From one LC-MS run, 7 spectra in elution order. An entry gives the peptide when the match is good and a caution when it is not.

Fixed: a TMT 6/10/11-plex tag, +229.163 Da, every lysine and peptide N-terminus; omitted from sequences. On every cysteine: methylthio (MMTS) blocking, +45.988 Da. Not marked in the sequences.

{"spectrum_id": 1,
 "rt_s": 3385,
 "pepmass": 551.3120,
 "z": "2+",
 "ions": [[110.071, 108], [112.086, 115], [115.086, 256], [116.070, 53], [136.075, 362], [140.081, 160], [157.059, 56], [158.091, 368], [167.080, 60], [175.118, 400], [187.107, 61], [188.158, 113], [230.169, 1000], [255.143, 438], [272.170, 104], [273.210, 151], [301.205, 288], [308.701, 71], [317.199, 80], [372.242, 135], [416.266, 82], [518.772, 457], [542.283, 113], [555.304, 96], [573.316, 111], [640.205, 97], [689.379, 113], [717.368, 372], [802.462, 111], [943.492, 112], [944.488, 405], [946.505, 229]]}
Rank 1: AANSSGLPR
Chance of being right: 0.90
Ion assignments: 112.086 is R-NH3 immonium | 158.091 is y(1)-NH3 | 175.118 is y(1) | 230.169 is intact tag | 255.143 is y(2)-NH3 | 272.170 is y(2) | 273.210 is a(1) | 301.205 is b(1) | 372.242 is b(2) | 555.304 is b(4)-H2O | 573.316 is b(4) | 689.379 is a(6) | 717.368 is b(6)

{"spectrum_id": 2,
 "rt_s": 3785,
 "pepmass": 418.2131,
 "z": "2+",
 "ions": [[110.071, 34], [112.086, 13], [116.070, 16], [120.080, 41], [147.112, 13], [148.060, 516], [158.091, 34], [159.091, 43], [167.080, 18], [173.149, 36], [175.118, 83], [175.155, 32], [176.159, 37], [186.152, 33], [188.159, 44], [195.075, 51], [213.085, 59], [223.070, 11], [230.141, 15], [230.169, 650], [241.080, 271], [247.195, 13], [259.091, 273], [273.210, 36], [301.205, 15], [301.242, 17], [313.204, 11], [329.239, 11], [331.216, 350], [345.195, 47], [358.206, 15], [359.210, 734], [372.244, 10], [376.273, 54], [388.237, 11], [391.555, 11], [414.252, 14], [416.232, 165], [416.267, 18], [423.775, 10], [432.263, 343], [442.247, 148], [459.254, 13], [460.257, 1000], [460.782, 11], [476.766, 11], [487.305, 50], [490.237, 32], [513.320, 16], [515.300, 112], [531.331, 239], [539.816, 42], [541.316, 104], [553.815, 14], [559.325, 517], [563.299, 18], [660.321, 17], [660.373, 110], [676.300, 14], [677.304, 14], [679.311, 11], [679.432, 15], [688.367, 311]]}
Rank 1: unidentified

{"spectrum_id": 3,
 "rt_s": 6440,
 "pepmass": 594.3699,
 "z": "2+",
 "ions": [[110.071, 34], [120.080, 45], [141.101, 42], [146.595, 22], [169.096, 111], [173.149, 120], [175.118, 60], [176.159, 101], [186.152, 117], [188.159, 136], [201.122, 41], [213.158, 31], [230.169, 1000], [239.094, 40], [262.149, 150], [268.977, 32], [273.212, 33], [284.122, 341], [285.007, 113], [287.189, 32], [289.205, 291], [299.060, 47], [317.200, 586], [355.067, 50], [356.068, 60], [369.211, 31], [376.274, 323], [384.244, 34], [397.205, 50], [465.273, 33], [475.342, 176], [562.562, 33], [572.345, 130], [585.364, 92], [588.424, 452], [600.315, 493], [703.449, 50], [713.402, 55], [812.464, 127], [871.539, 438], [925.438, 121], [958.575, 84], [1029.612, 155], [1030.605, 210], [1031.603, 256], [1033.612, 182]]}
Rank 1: SPADIVK
Chance of being right: 0.80
Ion assignments: 141.101 is internal-PA-CO | 169.096 is internal-PA | 213.158 is internal-IV | 230.169 is intact tag | 284.122 is internal-PAD | 289.205 is a(1) | 317.200 is b(1) | 376.274 is y(1) | 397.205 is internal-PADI | 475.342 is y(2) | 585.364 is prec-H2O++ | 588.424 is y(3) | 600.315 is b(4) | 703.449 is y(4) | 713.402 is b(5) | 812.464 is b(6) | 871.539 is y(6)

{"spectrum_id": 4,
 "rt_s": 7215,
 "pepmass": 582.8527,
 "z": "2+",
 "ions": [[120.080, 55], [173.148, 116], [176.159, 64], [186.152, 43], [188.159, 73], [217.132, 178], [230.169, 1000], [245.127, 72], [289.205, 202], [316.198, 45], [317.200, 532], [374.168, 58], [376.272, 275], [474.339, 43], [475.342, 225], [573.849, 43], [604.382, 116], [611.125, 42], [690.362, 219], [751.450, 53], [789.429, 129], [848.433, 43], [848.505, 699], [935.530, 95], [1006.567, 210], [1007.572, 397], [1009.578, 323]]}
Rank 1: no reliable match

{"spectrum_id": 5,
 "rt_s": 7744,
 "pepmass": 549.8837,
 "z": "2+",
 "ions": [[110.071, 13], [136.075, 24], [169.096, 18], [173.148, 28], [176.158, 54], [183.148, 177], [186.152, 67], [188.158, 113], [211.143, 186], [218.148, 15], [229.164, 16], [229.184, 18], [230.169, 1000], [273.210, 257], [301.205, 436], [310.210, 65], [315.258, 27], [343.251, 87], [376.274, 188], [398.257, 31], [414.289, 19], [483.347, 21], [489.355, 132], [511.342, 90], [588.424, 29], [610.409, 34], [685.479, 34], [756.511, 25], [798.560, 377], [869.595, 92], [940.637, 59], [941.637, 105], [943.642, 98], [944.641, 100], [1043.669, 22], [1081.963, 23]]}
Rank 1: unidentified

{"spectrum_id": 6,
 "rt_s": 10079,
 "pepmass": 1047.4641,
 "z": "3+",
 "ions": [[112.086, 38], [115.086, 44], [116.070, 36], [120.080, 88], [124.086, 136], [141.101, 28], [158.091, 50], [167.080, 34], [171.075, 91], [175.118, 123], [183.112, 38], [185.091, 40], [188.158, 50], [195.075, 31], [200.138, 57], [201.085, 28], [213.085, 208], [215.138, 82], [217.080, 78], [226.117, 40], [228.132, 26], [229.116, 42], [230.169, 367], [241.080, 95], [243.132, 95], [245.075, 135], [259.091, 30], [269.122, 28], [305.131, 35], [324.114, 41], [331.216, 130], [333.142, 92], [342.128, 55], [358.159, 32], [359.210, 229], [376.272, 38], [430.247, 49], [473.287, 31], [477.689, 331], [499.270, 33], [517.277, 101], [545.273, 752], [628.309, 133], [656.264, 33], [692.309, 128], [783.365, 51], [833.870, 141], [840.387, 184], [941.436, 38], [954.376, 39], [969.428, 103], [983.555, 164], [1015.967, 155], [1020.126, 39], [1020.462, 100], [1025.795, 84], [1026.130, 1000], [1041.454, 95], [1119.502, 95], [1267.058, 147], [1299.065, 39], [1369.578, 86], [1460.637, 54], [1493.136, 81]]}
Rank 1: EADM[Oxidation]PDEVNIDELLELDSEEERCR
Chance of being right: 0.90
Ion assignments: 112.086 is R-NH3 immonium | 158.091 is y(1)-NH3 | 175.118 is y(1) | 230.169 is intact tag | 305.131 is y(4)++ | 324.114 is y(2) | 331.216 is a(1) | 342.128 is internal-PDE | 358.159 is internal-IDE | 359.210 is b(1) | 430.247 is b(2) | 477.689 is y(7)++ | 517.277 is a(3) | 545.273 is b(3) | 628.309 is b(4)-CH4SO | 656.264 is y(10)++ | 692.309 is b(4) | 833.870 is y(13)++ | 840.387 is b(6)-CH4SO | 954.376 is y(7) | 969.428 is b(7)-CH4SO | 1026.130 is prec-CH4SO+++ | 1041.454 is prec-H2O+++

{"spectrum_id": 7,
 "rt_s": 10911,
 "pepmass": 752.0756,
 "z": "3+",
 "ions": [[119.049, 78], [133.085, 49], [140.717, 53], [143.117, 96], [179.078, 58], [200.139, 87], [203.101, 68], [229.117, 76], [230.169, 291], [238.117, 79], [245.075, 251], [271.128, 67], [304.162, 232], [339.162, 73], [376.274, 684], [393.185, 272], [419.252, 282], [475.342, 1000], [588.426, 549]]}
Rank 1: not identified

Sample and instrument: The study covers Mus musculus and Rattus norvegicus. Protease used: trypsin. Data were collected on Q Exactive HF.